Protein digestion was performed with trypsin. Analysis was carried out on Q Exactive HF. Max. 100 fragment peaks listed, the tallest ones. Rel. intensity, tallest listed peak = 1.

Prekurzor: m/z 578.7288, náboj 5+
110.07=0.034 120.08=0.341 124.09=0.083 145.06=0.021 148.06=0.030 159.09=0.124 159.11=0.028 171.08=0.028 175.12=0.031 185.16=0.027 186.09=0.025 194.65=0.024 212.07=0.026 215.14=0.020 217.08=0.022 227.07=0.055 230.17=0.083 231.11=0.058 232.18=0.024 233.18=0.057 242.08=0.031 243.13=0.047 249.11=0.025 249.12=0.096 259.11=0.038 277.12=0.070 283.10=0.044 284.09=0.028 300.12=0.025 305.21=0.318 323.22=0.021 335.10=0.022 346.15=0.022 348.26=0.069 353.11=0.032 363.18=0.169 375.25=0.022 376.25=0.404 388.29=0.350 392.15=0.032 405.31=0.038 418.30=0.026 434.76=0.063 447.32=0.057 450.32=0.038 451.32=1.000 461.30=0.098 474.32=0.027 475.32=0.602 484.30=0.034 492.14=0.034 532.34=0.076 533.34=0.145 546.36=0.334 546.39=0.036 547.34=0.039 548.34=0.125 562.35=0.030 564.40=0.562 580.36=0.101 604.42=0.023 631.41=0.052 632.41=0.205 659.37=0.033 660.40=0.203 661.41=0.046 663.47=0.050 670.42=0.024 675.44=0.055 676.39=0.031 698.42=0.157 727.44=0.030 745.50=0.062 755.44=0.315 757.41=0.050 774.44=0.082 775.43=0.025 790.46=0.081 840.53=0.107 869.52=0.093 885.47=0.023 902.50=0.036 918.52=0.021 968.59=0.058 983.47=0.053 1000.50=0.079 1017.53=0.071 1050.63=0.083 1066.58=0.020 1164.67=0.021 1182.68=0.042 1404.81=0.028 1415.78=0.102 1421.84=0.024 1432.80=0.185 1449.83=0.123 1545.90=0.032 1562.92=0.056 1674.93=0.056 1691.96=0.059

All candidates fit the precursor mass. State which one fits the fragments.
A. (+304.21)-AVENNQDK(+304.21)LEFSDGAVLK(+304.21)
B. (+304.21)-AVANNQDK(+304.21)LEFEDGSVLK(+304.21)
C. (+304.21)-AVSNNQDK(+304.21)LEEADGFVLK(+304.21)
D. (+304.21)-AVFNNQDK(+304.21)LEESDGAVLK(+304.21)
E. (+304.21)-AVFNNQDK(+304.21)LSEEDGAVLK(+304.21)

(B)

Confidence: 0.99
Fragment annotation:
| m/z | ion |
|---|---|
| 120.08 | imm. F |
| 145.06 | int. GS |
| 186.09 | int. AN |
| 215.14 | int. LE-CO |
| 243.13 | int. LE |
| 249.12 | int. EF-CO |
| 259.11 | int. EF-H2O |
| 277.12 | int. EF |
| 305.21 | whole tag |
| 348.26 | a1 |
| 376.25 | b1 |
| 392.15 | int. FED |
| 447.32 | a2 |
| 451.32 | y1 |
| 475.32 | b2 |
| 546.36 | b3 |
| 546.39 | y2-H2O |
| 548.34 | int. DK(+304.21) |
| 564.40 | y2 |
| 660.40 | b4 |
| 663.47 | y3 |
| 675.44 | int. K(+304.21)LE |
| 676.39 | int. QDK(+304.21) |
| 757.41 | b5-NH3 |
| 774.44 | b5 |
| 790.46 | int. DK(+304.21)LE |
| 885.47 | b6-NH3 |
| 902.50 | b6 |
| 1000.50 | b7-NH3 |
| 1017.53 | b7 |
| 1421.84 | a8 |
| 1432.80 | b8-NH3 |
| 1449.83 | b8 |
| 1545.90 | b9-NH3 |
| 1562.92 | b9 |
| 1674.93 | b10-NH3 |
| 1691.96 | b10 |